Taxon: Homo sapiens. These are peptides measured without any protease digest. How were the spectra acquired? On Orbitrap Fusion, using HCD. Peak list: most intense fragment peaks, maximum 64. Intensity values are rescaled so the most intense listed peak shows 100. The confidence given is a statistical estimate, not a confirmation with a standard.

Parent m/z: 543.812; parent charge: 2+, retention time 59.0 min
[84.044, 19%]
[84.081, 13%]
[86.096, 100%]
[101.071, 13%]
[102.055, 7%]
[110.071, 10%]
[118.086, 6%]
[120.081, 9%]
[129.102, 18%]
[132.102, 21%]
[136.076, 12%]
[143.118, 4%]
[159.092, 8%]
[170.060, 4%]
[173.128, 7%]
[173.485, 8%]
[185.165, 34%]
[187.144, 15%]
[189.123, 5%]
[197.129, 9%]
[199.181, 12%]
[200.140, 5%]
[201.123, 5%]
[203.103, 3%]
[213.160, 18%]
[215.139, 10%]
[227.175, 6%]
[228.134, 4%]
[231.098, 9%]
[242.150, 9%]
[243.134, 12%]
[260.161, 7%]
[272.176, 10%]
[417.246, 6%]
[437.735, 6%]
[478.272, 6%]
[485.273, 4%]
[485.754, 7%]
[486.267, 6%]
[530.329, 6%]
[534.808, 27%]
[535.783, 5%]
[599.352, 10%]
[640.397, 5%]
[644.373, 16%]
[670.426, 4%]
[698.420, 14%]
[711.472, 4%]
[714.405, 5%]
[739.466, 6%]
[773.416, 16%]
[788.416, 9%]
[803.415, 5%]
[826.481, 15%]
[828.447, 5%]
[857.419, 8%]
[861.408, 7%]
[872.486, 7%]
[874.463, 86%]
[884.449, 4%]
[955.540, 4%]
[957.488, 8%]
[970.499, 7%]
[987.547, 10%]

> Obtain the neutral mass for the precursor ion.
Subtract 1.00728 from the m/z and multiply the result by 2: 1085.609 Da.

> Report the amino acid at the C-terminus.
The residue is leucine or isoleucine (L/I).

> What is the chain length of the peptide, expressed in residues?
9 residues in total.

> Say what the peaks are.
imm. E-H2O (84.044) | imm. L/I (86.096) | imm. E (102.055) | y1 (132.102) | a2 (185.165) | int. LT-CO (187.144) | int. LT-H2O (197.129) | int. NL-CO (200.140) | int. TE-CO (203.103) | b2 (213.160) | int. LT (215.139) | int. NL (228.134) | int. TE (231.098) | y2-H2O (243.134) | y3 (417.246) | y7²⁺ (437.735) | y8-H2O²⁺ (485.273) | y4 (530.329) | prec-H2O²⁺ (534.808) | y5 (644.373) | y6 (773.416) | b7 (826.481) | y7 (874.463) | y8 (987.547)

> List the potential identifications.
1. VLTENLREL	near certain

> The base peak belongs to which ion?
That peak, m/z 86.096, is imm. L/I: the immonium ion of leucine or isoleucine.